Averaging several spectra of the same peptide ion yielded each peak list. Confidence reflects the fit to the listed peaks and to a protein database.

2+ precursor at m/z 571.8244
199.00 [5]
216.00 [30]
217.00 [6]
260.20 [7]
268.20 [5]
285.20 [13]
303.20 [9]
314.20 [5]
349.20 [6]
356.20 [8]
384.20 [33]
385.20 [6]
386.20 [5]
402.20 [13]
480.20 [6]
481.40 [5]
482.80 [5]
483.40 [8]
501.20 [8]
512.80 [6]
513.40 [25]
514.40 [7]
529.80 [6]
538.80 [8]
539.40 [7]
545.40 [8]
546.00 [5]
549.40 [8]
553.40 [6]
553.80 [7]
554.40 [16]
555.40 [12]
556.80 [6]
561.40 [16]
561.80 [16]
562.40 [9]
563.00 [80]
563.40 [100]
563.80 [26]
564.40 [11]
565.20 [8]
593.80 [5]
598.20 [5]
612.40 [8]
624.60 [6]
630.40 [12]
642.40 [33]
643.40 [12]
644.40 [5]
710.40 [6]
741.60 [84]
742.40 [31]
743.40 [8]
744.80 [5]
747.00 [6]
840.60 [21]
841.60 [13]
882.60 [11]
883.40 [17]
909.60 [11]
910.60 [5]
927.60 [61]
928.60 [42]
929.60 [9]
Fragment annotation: y2 260.20; y5 513.40; y6 642.40; y7 741.60; y8 840.60; y9 927.60; b2 216.00; b3 303.20; b4 402.20; b5 501.20; b6 630.40; b9 883.40; y9-H2O 909.60; b3-H2O 285.20; b4-H2O 384.20; b5-H2O 483.40; b6-H2O 612.40; b7-NH3 710.40; parent-H2O^2 563.00; y5 M+1 514.40; y6 M+1 643.40; y7 M+1 742.40; y8 M+1 841.60; y9 M+1 928.60
Candidate peptides:
1) SQSVVEPGVLK (0.99)
Elemental formula: C50H87N13O17 | Intensity explained: 59% | Backbone bonds with an ion: 6 of 10 | Organism: Danio rerio | Order taken from the database: S1-Q2, P7-V9, L10-K11

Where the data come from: Origin (species): Danio rerio. For these spectra the fragmentation method was CID. Fragment tolerance: 0.5 m/z.